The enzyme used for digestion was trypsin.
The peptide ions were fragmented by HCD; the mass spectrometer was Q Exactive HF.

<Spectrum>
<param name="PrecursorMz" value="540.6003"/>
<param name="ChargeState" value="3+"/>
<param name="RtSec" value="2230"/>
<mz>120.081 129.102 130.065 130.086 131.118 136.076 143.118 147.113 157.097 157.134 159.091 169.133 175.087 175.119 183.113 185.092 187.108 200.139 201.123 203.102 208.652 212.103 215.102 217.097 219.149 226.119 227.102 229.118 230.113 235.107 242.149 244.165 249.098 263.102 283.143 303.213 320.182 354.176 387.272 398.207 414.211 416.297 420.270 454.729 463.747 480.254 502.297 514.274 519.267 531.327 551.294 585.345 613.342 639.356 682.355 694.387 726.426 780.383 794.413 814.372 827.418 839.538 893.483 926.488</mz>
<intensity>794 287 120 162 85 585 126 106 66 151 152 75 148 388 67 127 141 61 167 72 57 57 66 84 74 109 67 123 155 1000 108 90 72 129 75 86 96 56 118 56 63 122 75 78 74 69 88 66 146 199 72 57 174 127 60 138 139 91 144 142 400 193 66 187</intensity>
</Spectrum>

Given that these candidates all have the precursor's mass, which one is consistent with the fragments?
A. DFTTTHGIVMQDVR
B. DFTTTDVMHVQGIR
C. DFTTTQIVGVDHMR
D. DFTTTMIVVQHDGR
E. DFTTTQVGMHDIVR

Candidate E. Matched b and y ions per candidate: 2 for A, 2 for B, 4 for C, 2 for D and 10 for E.

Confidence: 0.99
Fragment assignments:
a2	235.11
F immonium	120.08
y7	827.42
y1	175.12
y8	926.49
y9-17^2	519.27
b2	263.10
y5	639.36
y3	387.27
y5^2	320.18
y4	502.30
y8^2	463.75
y7^2	414.21